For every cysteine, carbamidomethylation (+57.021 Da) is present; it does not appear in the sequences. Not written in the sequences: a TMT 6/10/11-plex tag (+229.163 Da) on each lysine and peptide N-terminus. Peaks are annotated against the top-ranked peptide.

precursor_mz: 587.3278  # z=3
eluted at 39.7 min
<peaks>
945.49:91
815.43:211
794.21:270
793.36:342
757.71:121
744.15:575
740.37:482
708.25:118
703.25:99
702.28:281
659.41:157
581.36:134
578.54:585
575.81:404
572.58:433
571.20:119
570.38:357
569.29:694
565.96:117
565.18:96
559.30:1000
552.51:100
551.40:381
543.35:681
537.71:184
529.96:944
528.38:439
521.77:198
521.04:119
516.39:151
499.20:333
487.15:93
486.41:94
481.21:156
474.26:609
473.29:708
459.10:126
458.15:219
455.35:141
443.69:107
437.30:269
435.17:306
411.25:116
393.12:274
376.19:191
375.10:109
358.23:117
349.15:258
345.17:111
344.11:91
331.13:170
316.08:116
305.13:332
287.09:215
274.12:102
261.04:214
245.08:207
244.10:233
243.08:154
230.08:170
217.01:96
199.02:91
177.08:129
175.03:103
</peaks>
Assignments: 175.03 = y1 +R, 274.12 = y2 +V, 345.17 = y3 +A, 702.28 = y6 +LDE, 815.43 = y7 +L, 443.69 = y8++ +A, 551.40 = y10++ +SQ, 331.13 = b1 +T, 487.15 = b3 +GV, 659.41 = b5 +TA, 945.49 = b8 +SQA, 473.29 = b8++, 529.96 = b9++ +L, 744.15 = b13++, 793.36 = b14++ +V, 521.04 = b9-H2O++, 703.25 = y6 isotope
Match: TGVTASQALLDEAVR - 99%
Modified residues: only the fixed ones
Molecular formula: C72[13C]4H131N20[15N]O26
Theoretical neutral mass: 1758.9679 Da
Precursor error: -3.6 ppm
Intensity explained: 28%
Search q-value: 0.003
Protein match: GTP cyclohydrolase 1 type 2 homolog (ybgI, P0AFP8)
Residues: 40-54
Species: Escherichia coli
Observed mass: 1758.962 Da
Specificity: one end was not made by the enzyme

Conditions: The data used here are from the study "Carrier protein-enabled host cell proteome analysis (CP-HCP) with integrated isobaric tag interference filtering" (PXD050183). Sample source (organism): Escherichia coli. Sample conditions: strain: DH5-alpha; material: cell lysate digest; medium: LB broth. Enzyme: trypsin. The mass spectrometer used was Orbitrap Fusion, with CID as the fragmentation method. Fragments were measured at unit resolution, so match them within 0.5 m/z.